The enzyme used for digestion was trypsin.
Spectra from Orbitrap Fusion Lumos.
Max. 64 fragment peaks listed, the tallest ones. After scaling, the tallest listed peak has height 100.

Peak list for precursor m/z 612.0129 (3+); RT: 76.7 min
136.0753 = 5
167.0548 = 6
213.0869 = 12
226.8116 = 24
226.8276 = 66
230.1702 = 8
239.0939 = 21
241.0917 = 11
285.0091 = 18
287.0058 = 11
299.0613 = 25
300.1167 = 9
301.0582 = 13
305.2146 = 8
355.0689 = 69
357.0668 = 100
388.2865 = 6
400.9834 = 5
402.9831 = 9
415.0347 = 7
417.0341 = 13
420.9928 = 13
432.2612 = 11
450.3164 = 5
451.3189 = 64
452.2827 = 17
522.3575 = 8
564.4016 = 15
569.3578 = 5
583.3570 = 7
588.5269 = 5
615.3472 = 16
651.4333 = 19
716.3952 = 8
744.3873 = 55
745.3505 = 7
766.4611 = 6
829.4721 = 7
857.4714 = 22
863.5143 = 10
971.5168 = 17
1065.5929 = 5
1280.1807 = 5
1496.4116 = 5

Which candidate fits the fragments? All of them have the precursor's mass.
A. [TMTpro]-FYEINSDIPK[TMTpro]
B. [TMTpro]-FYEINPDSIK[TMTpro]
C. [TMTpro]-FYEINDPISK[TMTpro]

Result: B, [TMTpro]-FYEINPDSIK[TMTpro].

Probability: 0.99
Interpreted peaks: 451.32 y(1); 564.40 y(2); 651.43 y(3); 766.46 y(4); 863.51 y(5); 432.26 y(5) 2+; 452.28 b(1); 615.35 b(2); 744.39 b(3); 857.47 b(4); 971.52 b(5); 716.40 a(3); 829.47 a(4); 300.12 internal PDS; 136.08 imm Y; 305.21 whole tag